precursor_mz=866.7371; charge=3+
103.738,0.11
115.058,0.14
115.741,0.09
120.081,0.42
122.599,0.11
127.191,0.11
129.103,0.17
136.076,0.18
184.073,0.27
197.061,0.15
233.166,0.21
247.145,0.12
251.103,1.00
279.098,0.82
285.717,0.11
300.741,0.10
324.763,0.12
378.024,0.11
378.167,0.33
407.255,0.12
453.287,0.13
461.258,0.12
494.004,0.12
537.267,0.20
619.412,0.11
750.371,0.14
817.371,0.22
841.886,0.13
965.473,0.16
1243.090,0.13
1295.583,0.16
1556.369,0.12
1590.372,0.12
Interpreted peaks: none
Peptide candidates: no confident match
Measured neutral mass: 2597.189 Da

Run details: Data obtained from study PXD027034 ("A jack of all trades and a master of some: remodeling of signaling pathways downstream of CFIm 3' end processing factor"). organism=Homo sapiens. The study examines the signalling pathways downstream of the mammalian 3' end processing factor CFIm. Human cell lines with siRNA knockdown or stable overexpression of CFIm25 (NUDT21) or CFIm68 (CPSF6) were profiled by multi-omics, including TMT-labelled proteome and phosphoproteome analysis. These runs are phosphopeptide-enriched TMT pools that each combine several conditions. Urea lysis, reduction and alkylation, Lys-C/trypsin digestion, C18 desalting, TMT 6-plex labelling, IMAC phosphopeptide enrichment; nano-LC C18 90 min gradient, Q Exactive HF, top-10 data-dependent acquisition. Recorded for this sample: material: cultured cells (cell line). Instrument of acquisition: Q Exactive HF.